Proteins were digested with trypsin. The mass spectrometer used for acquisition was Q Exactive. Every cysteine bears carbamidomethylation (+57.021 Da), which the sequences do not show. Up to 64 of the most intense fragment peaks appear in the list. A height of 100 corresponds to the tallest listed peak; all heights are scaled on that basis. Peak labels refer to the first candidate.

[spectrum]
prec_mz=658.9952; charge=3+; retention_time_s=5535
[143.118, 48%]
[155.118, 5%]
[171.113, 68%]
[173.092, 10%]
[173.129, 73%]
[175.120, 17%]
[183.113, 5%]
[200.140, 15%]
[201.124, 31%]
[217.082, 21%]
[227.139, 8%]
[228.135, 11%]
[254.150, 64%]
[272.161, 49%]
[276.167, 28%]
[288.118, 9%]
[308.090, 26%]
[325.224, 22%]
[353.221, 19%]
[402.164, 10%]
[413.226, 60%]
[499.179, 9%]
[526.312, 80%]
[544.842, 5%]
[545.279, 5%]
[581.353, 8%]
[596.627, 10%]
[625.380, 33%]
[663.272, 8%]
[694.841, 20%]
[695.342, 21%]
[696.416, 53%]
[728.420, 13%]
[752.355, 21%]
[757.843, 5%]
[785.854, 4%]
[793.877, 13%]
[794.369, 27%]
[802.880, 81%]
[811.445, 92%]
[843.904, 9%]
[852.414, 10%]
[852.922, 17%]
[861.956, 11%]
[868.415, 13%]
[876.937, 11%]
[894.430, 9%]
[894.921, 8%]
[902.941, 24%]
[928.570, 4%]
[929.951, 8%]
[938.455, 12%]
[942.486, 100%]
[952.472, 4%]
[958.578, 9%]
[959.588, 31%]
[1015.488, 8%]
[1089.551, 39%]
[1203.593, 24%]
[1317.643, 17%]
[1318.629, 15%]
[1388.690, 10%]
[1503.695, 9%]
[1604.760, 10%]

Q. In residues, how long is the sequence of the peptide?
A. A total of 18 residues.

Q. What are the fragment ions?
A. y1 175.120 | y2 276.167 | y3 413.226 | y4 526.312 | y5 625.380 | y6 696.416 | y7 811.445 | y8 942.486 | y9 1089.551 | y9^2 545.279 | y10 1203.593 | y11 1317.643 | y12^2 694.841 | y13 1503.695 | y13^2 752.355 | y14 1604.760 | y14^2 802.880 | y15^2 852.414 | y16^2 902.941 | y17^2 938.455 | b2 171.113 | b3 272.161 | y14-18^2 793.877 | y14-17^2 794.369 | y15-17^2 843.904 | y16-17^2 894.430 | y17-17^2 929.951 | b3-18 254.150 | b4-18 353.221 | b9-18 868.415 | b10-18 1015.488 | a2 143.118 | AT internal 173.092 | TV-28 internal 173.129 | TV-18 internal 183.113 | TV internal 201.124 | TD internal 217.082 | TDA internal 288.118 | TDAN internal 402.164 | y12^2 M+1 695.342 | y15^2 M+1 852.922

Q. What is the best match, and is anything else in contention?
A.
1. VATVTDANNFMDAVLHTR (confident)

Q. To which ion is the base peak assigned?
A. m/z 942.486 is identified as y8, representing the last 8 residues (MDAVLHTR), charge 1+.

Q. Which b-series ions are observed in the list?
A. b2 and b3.

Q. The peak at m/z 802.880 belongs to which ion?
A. It is y14^2 at m/z 802.880: the last 14 residues (TDANNFMDAVLHTR), charge 2+.